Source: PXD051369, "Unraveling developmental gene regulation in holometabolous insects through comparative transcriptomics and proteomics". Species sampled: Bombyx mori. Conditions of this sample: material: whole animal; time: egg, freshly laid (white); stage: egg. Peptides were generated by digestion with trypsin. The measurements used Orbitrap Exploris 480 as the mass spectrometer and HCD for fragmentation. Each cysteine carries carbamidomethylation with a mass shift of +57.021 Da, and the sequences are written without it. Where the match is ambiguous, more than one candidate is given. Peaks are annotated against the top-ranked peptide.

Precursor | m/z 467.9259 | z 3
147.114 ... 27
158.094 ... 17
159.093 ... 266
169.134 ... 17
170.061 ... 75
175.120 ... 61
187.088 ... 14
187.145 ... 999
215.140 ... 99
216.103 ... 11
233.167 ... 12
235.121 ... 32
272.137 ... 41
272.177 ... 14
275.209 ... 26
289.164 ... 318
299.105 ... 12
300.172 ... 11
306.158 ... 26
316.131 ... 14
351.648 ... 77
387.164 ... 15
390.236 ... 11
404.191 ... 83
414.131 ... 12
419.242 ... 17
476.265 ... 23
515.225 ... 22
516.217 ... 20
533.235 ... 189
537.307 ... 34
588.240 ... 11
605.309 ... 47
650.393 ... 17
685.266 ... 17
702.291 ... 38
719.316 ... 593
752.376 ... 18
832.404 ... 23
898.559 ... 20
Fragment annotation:
147.114 → y1
275.209 → y2
390.236 → y3
537.307 → y4
650.393 → y5
235.121 → b2
306.158 → b3
419.242 → b4
476.265 → b5
605.309 → b6
752.376 → b7
Sequence: [Delta:H(2)C(2)]-HAALGEFIFDKK
Probability: 0.35